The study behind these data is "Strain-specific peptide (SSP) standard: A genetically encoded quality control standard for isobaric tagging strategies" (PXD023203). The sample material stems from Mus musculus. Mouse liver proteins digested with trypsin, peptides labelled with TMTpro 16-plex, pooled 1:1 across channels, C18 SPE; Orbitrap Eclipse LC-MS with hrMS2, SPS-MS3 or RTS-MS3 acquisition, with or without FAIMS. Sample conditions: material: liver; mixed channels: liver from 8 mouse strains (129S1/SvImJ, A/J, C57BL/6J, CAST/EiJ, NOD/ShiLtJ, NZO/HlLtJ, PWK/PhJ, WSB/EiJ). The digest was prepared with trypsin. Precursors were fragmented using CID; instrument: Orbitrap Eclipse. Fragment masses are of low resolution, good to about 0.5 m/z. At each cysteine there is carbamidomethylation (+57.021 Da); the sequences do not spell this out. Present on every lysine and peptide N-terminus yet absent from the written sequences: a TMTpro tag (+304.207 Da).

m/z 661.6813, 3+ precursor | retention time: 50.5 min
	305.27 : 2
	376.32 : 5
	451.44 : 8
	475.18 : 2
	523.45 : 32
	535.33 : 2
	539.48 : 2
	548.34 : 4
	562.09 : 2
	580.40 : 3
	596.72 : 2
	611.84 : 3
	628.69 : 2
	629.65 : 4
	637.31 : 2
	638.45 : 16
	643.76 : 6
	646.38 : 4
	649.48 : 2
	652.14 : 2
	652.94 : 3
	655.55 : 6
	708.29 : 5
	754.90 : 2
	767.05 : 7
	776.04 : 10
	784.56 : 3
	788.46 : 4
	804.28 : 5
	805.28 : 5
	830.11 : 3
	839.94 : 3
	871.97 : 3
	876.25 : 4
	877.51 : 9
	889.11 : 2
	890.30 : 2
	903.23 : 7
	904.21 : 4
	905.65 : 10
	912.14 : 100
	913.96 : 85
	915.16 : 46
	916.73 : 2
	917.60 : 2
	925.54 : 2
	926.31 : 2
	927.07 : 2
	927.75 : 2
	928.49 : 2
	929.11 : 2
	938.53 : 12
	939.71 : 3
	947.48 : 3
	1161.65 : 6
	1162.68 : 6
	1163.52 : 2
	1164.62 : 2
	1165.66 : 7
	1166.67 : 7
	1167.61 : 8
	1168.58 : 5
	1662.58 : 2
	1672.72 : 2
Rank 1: AVANYDSVEAGEK and a sodium ion in place of a proton (+21.982 Da), position not fixed by the fragments (about even)
Labelled peaks:
523.45,y7 2+
638.45,b9 2+
938.53,b6
451.44,y1
767.05,b12 2+
376.32,b1
708.29,y4
939.71,b6 M+1
580.40,y2
754.90,y11 2+
637.31,y3
475.18,b2